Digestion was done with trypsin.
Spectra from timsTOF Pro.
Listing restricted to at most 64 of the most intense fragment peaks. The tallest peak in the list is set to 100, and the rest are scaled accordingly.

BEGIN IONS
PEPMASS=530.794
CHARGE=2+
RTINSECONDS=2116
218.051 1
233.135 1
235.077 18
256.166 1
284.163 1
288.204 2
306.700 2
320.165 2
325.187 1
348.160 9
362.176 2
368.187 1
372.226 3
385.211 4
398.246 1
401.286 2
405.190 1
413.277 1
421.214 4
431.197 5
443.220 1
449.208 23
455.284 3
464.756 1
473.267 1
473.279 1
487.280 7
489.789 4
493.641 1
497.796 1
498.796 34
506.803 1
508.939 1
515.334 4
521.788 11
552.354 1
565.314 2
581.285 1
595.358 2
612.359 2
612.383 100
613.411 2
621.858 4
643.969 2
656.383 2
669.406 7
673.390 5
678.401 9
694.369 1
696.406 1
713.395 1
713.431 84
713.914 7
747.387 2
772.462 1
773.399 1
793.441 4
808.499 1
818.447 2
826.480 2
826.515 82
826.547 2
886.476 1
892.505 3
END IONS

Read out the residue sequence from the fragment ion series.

The precursor ion at m/z 530.794 carries charge 2+, so its neutral mass is 1059.573 Da.

y ions, from the C-terminus, starting at water plus a proton (19.018):
y2 288.204: +269.186 = a mass that would fit L/I + R
y3 401.286: +113.082 = L/I
y4 515.334: +114.048 = N
y5 612.383: +97.049 = P
y6 713.431: +101.048 = T
y7 826.515: +113.084 = L/I
What is left from the last y ion to MH+: 234.07 = a mass that would fit C + M, or M(+15.99) + S

From a start of one proton (1.007), the b ions read from the N-terminal end:
b2 235.077: +234.070 = a mass that would fit M(+15.99) + S
b3 348.160: +113.083 = L/I
b4 449.208: +101.048 = T
b? 773.399: +324.191 = a gap that this step does not resolve
b? 886.476: +113.077 = L/I
Mass difference, last b ion to MH+ minus H2O: 156.09 = R

That gives [234.070]LTPNLLR; these steps do not settle the rest. Leu and Ile weigh the same, so both are written L.

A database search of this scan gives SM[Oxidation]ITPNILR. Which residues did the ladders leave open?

The gap of 234.070 is SM[Oxidation], calculated 234.067.
The whole peptide comes to 1059.575 Da, against 1059.573 measured.

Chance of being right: 0.99
Peak identities: y2 = 288.204; y3 = 401.286; y4 = 515.334; y5 = 612.383; y5++ = 306.700; y6 = 713.431; y7 = 826.515; y8++ = 487.280; b2 = 235.077; b3 = 348.160; b4 = 449.208; b7 = 773.399; b8 = 886.476; y5-NH3 = 595.358; y6-NH3 = 696.406; y7-H2O = 808.499; y8-CH4SO++ = 455.284; b3-CH4SO = 284.163; b4-CH4SO = 385.211; b4-H2O = 431.197; a3 = 320.165; a4 = 421.214; precursor-CH4SO++ = 498.796; precursor-H2O++ = 521.788; PNI internal = 325.187; M[Oxidation]IT internal = 362.176